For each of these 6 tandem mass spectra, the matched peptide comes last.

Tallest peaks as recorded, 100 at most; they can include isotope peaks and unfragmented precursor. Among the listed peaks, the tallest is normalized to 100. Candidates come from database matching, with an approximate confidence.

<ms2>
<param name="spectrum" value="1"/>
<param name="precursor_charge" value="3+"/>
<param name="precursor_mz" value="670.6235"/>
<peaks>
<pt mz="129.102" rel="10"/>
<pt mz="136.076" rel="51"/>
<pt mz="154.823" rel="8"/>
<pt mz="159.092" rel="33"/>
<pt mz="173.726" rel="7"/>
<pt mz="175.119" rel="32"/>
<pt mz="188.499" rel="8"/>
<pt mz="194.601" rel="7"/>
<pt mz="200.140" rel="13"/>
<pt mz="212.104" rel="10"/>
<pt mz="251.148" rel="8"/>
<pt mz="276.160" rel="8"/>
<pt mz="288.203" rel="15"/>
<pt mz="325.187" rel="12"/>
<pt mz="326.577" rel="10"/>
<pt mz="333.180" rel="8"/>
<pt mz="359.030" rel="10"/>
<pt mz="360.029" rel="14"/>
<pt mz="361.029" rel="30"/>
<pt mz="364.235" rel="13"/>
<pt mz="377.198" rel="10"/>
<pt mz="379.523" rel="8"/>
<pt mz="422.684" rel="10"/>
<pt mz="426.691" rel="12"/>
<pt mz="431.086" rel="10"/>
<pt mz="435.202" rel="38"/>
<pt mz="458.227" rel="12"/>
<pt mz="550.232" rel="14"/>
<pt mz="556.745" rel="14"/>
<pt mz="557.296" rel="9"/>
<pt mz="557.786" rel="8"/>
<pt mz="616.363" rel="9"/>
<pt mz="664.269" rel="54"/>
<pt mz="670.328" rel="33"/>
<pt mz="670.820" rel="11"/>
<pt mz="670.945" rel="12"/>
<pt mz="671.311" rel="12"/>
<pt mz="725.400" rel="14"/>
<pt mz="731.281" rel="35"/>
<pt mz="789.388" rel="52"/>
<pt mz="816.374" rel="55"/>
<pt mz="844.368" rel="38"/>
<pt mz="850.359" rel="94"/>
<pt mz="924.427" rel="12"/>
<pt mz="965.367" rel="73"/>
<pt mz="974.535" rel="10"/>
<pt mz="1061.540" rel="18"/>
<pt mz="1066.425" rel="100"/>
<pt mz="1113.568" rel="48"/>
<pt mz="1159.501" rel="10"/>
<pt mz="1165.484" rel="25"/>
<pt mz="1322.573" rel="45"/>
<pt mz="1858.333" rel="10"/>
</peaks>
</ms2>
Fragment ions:
ion	m/z
immonium Y	136.076
immonium W	159.092
y(1)	175.119
b(7) 2+	422.684
y(3)	435.202
y(4)	550.232
y(5)	664.269
b(6)	731.281
a(7)	816.374
b(7)	844.368
y(6)	850.359
y(7)	965.367
y(8)	1066.425
b(10)	1159.501
y(9)	1165.484
First choice: YPM[+15.9949]EHGIVTDWNDMER via the M+1 peak
Estimated probability: 90%
Close rivals: YP[+15.9949]MEHGIVTDWNDMER via the M+1 peak [5%]
Mods: oxidation on M3 | Calculated mass: 2007.8455 Da

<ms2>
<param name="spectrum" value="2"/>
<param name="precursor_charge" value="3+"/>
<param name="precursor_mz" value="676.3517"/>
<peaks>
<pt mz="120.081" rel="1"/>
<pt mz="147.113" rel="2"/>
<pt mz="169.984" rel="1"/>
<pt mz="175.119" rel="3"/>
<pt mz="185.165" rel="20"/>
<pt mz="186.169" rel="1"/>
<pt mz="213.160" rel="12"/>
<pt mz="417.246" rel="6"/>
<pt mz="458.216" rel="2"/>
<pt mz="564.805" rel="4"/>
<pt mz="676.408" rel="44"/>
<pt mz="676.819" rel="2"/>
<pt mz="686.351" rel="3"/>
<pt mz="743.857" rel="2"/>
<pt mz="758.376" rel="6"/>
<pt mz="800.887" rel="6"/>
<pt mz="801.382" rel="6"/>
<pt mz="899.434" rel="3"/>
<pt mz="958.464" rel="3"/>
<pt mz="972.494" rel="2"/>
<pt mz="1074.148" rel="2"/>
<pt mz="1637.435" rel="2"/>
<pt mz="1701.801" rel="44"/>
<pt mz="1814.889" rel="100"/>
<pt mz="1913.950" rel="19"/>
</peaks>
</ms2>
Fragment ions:
ion	m/z
y(1)	175.119
a(2)	185.165
a(2) 13C	186.169
b(2)	213.160
y(3)	417.246
y(9) 2+	564.805
y(11) 2+	686.351
y(12) 2+	743.857
y(6)	758.376
y(13) 2+	800.887
y(13) 2+ 13C	801.382
b(8)	899.434
y(8)	972.494
y(14)	1701.801
y(15)	1814.889
y(16)	1913.950
First choice: IVITNDQN[+0.9840]RLTPEDIER
Estimated probability: 90%
Close rivals: IVITNDQ[+0.9840]NRLTPEDIER [5%]
Mods: deamidation on N8 | Calculated mass: 2026.0331 Da

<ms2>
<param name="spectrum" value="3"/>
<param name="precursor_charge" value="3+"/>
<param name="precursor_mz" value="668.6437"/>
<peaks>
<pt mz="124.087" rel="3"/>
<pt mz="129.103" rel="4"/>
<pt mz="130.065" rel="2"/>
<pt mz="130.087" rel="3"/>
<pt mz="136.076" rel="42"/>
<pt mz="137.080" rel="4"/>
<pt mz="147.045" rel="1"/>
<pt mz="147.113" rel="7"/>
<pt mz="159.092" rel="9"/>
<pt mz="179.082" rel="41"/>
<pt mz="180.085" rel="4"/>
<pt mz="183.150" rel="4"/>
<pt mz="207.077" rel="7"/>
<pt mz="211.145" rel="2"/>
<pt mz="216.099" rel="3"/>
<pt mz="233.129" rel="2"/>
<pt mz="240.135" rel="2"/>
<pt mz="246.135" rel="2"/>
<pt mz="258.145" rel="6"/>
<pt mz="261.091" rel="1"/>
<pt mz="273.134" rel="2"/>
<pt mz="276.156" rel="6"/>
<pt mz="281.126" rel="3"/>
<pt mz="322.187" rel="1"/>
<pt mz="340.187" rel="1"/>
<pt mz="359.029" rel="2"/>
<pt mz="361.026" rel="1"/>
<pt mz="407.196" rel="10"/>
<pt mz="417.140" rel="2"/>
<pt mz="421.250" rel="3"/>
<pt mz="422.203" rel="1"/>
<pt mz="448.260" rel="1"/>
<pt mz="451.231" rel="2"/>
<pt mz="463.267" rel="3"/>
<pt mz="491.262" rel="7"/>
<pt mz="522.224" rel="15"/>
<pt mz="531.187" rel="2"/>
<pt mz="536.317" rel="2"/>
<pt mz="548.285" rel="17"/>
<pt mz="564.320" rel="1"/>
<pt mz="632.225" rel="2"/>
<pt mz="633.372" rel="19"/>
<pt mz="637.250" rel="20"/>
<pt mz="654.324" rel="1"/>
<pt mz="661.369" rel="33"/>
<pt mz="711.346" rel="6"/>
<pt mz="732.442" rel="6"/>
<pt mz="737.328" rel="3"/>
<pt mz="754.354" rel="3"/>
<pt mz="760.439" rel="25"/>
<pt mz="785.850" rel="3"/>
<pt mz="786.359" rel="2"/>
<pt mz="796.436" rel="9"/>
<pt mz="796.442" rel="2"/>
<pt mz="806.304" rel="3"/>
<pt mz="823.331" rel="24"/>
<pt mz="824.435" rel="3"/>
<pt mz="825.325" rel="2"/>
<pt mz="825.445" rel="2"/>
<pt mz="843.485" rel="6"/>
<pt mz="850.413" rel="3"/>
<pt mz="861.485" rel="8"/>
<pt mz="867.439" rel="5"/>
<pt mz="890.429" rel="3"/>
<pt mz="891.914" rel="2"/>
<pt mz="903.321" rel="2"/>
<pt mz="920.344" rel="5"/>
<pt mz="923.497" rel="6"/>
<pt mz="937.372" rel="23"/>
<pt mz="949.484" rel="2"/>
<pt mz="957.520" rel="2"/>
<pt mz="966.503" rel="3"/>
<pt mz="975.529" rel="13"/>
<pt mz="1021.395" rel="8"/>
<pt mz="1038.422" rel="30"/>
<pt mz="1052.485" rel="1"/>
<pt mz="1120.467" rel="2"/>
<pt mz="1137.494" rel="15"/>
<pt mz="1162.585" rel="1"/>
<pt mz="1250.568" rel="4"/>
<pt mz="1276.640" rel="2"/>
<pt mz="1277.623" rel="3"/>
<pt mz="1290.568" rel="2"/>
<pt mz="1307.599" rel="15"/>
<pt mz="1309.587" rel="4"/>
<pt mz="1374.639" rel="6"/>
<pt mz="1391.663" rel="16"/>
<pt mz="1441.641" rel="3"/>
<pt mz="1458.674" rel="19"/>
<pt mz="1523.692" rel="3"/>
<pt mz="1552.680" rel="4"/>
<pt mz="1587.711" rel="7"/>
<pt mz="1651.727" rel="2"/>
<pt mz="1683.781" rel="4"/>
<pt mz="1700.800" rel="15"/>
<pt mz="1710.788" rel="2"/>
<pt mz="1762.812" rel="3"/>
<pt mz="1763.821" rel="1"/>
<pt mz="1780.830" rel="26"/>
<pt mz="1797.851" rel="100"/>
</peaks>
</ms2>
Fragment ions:
ion	m/z
y(1)-H2O	129.103
y(1)-NH3	130.087
immonium Y	136.076
immonium Y 13C	137.080
y(1)	147.113
immonium W	159.092
a(1)	179.082
a(1) 13C	180.085
internal PI-CO	183.150
b(1)	207.077
internal PI	211.145
internal TN	216.099
y(2)-H2O	258.145
internal ME	261.091
y(2)	276.156
internal PIE	340.187
y(3)	407.196
internal WDD	417.140
y(4)	522.224
internal NWDD	531.187
y(5)	637.250
y(13)-NH3 2+	785.850
y(13)-NH3 2+ 13C	786.359
y(6)-NH3	806.304
y(6)	823.331
y(15)-H2O 2+	890.429
y(7)-NH3	920.344
y(7)	937.372
b(8)	966.503
y(8)-NH3	1021.395
y(8)	1038.422
y(12)-NH3	1441.641
y(12)	1458.674
y(13)	1587.711
y(14)-NH3	1683.781
y(14)	1700.800
y(15)-NH3	1780.830
y(15)	1797.851
First choice: [+43.0058]-YPIEHGIITNWDDMEK
Estimated probability: 90%
Mods: carbamylation on the N-terminus | Calculated mass: 2002.9095 Da

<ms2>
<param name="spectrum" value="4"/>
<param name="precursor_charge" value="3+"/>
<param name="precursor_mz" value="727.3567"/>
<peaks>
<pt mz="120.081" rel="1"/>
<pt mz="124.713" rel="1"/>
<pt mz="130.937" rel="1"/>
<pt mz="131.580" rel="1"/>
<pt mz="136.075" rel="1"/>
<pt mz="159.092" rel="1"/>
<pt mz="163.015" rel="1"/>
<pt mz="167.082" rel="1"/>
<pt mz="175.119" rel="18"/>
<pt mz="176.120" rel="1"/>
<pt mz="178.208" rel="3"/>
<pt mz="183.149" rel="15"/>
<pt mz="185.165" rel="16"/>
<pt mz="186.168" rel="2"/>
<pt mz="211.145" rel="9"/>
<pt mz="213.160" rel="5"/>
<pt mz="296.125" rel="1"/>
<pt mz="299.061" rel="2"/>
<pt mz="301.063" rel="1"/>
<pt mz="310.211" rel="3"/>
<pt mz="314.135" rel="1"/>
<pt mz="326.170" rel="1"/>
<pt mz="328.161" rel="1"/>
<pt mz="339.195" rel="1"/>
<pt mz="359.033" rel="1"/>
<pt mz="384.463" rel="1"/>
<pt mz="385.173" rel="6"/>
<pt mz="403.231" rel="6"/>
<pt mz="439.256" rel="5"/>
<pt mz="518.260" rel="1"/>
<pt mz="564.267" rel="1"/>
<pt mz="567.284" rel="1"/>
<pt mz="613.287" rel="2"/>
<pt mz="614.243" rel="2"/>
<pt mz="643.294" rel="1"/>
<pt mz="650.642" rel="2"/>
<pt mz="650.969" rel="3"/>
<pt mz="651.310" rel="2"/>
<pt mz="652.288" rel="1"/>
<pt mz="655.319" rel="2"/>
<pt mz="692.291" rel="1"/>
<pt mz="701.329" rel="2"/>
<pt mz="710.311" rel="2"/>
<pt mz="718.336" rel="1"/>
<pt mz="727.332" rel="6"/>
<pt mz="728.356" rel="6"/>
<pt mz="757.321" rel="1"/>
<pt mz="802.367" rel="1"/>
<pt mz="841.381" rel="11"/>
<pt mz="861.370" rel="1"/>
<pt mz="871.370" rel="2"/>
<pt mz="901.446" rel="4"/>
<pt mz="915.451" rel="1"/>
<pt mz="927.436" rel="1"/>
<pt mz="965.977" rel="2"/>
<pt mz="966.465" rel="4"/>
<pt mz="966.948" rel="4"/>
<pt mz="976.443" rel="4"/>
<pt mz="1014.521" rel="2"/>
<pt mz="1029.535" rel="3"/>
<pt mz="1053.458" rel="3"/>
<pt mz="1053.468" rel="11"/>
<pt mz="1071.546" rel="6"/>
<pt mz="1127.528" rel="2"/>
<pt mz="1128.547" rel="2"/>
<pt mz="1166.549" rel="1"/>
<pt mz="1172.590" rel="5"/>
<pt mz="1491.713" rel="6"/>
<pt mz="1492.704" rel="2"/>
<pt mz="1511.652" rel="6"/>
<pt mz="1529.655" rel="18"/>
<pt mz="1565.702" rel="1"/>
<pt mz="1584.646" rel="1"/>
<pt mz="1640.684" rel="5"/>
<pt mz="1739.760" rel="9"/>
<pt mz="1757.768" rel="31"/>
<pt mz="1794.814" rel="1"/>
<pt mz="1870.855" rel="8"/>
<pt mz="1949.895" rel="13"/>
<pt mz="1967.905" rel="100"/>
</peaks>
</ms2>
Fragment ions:
ion	m/z
y(1)	175.119
y(1) 13C	176.120
internal PI-CO	183.149
a(2)	185.165
a(2) 13C	186.168
internal PI	211.145
b(2)	213.160
b(3)	310.211
internal VEP	326.170
y(5) 2+	328.161
y(3)	403.231
internal PIVE	439.256
y(4)	518.260
y(5)	655.319
y(7)	841.381
b(8)	915.451
b(9)	1014.521
y(9)	1053.458
y(10)	1166.549
y(13)-H2O	1511.652
y(13)	1529.655
y(14)-H2O	1640.684
y(15)-H2O	1739.760
y(15)	1757.768
y(16)	1870.855
y(17)-H2O	1949.895
y(17)	1967.905
First choice: IVPIVEPEVLPDGEHDLDR with a calcium ion in place of two protons (+37.947 Da); the site is not settled
Estimated probability: 90%

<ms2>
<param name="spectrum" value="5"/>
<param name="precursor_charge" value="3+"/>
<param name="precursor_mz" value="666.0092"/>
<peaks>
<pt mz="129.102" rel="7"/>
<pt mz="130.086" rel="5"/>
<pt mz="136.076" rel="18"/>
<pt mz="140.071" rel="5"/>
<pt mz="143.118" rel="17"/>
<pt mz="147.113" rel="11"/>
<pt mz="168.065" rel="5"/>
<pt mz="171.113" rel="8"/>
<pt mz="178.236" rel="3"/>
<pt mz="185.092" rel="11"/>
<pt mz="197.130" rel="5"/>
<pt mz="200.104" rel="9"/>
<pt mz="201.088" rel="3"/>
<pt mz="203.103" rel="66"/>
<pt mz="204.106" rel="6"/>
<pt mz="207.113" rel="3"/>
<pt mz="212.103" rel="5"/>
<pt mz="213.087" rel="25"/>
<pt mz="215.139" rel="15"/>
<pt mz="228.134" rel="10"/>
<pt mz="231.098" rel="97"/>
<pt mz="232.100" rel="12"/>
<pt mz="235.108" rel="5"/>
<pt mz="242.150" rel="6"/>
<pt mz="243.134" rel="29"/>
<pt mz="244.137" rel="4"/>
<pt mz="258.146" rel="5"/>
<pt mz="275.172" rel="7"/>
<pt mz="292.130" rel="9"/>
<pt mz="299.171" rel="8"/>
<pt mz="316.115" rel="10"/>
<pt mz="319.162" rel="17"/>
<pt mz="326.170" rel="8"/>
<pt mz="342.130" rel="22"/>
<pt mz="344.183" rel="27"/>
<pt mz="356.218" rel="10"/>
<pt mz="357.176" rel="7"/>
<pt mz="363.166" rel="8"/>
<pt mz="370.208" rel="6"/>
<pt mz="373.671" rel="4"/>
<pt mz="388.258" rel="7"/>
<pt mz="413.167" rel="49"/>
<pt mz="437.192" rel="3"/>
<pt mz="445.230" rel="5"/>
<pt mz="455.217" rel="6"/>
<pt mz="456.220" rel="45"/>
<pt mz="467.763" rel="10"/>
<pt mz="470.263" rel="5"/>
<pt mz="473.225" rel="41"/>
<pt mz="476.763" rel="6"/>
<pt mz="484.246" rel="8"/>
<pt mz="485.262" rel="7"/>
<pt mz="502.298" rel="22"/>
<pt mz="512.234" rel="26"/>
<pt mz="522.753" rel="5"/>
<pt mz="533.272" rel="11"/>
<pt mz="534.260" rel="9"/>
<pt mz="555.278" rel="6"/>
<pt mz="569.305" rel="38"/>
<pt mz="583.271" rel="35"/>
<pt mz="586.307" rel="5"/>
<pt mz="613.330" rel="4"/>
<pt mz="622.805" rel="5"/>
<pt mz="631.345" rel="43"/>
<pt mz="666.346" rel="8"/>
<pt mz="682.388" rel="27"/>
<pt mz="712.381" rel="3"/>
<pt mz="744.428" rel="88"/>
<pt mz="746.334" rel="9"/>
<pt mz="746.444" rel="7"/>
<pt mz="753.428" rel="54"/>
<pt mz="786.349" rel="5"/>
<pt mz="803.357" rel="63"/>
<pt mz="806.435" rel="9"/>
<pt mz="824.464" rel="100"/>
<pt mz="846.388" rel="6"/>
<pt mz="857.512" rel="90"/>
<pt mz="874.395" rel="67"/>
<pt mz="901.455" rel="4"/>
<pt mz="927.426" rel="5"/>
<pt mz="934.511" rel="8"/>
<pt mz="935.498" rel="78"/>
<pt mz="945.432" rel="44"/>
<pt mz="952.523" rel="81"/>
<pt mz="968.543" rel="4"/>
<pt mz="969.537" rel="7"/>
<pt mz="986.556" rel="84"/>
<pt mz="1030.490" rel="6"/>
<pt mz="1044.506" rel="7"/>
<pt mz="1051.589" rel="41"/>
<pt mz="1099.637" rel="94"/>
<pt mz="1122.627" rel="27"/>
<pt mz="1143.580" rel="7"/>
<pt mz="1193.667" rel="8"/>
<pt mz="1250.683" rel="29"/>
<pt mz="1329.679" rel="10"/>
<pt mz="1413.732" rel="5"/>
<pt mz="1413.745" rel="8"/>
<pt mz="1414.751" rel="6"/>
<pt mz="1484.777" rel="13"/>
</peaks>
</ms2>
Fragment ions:
ion	m/z
y(1)-H2O	129.102
y(1)-NH3	130.086
immonium Y	136.076
internal AV-CO	143.118
y(1)	147.113
internal AV	171.113
a(2)	185.092
internal QA	200.104
internal EA	201.088
internal AY-CO	207.113
b(2)	213.087
internal VQ	228.134
internal AY	235.108
internal AVA	242.150
internal AYG	292.130
internal AVQ	299.171
internal DEA	316.115
y(3)	319.162
b(3)	342.130
internal AYGA	363.166
internal AAVQ	370.208
b(4)	413.167
y(4)	456.220
y(9)-H2O 2+	467.763
y(9) 2+	476.763
b(5)	512.234
a(6)	555.278
y(5)	569.305
b(6)	583.271
y(6)	682.388
b(7)	746.334
y(7)	753.428
b(8)	803.357
y(8)	824.464
b(9)	874.395
b(10)-H2O	927.426
y(9)-H2O	934.511
y(9)-NH3	935.498
b(10)	945.432
y(9)	952.523
b(11)	1044.506
y(10)	1051.589
y(11)	1122.627
y(12)	1193.667
y(13)	1250.683
y(14)	1413.745
y(14) 13C	1414.751
y(15)	1484.777
First choice: PDEAVAYGAAVQAAILHGDK
Estimated probability: 99%
Mods: none | Calculated mass: 1995.0062 Da

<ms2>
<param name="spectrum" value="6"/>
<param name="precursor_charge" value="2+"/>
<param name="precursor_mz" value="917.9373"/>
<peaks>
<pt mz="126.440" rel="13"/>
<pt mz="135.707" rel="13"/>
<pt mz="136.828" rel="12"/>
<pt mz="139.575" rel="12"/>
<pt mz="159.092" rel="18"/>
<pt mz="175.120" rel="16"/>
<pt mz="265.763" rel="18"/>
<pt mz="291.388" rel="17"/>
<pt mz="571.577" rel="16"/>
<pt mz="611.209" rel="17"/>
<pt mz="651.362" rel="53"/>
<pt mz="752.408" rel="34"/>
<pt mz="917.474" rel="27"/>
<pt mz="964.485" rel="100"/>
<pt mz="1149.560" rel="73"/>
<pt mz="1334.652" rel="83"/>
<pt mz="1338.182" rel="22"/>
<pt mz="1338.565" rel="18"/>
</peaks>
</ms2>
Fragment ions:
ion	m/z
immonium W	159.092
y(1)	175.120
y(5)	651.362
y(6)	752.408
y(8)	964.485
y(11)	1149.560
y(14)	1334.652
First choice: WGAGGAGGAGGAPDTPHEIR via the M+1 peak
Estimated probability: 90%
Mods: none | Calculated mass: 1832.8554 Da | Organism: Trichoplusia ni

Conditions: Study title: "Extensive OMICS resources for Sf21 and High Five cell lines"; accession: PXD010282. Organisms in this study: Spodoptera frugiperda and Trichoplusia ni. The peptides come from proteins digested with trypsin. Fragments with a clear isotope pattern were recalculated as singly charged ions.